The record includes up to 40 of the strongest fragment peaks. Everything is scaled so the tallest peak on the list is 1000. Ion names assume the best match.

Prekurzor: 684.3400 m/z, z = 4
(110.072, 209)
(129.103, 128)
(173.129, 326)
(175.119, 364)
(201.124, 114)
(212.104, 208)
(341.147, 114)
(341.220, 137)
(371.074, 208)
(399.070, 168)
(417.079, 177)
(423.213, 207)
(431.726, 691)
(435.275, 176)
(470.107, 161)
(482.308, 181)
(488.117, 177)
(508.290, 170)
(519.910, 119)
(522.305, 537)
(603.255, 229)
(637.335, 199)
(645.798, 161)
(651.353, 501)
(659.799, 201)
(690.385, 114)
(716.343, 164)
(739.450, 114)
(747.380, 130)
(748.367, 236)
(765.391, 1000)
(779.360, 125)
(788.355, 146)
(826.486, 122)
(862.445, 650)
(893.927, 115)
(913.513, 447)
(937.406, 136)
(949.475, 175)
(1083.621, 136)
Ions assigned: 175.119 -> y1, 435.275 -> y3, 522.305 -> y4, 651.353 -> y5, 765.391 -> y6, 862.445 -> y7, 431.726 -> y7++, 949.475 -> y8, 937.406 -> b9, 603.255 -> b11++, 659.799 -> b12++, 716.343 -> b13++, 747.380 -> y6-H2O, 748.367 -> y6-NH3, 423.213 -> y7-NH3++, 779.360 -> b15-H2O++, 173.129 -> internal LS-CO, 201.124 -> internal LS, 212.104 -> internal PN, 341.147 -> internal PNE, 110.072 -> immonium H
Proposed sequence: KDAPHSEGDMHLLSGPLSPNESFLR [high]
Molecular formula: C118H184N34O39S
Precursor error: +4.7 ppm
Matched intensity: 67%
From protein: E3 ubiquitin-protein ligase HERC2 (HERC2, O95714)
Measured neutral mass: 2733.331 Da
Residues whose order the peaks leave open: K1-D9, M10-H11, S14-L17, F23-L24
Likely co-fragmented peptide: LGLGISSGTVPIPR, charge 2, m/z 683.91; its peaks: 341.220 -> b4, 482.308 -> y4, 739.450 -> y7, 826.486 -> y8, 913.513 -> y9, 1083.621 -> y11

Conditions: Taxon: Homo sapiens. The proteins underwent trypsin digestion. Fragmentation was done with HCD.